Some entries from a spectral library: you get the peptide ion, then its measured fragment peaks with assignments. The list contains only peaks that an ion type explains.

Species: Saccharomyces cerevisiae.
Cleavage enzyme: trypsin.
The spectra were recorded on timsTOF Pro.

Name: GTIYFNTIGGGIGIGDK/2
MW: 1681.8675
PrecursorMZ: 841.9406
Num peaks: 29
254.150 8 b3-H2O
272.162 5 b3
277.154 5 int(IY)
319.161 7 y3
407.226 16 a4
435.225 18 b4
485.270 3 y11-H2O²⁺
489.265 24 y5
554.293 14 a5
564.276 8 b5-H2O
582.290 10 b5
624.831 3 y13²⁺
659.367 8 y7
679.311 13 b6-NH3
716.392 28 y8
773.411 100 y9
779.359 19 b7-H2O
797.377 14 b7
886.499 38 y10
892.456 8 b8-H2O
910.463 3 b8
911.471 4 b8 M+1
987.541 18 y11
1101.591 12 y12
1248.657 4 y13
1394.694 21 y14-NH3
1411.715 14 y14
1524.795 11 y15
1682.869 55 prec
Estimated confidence: secure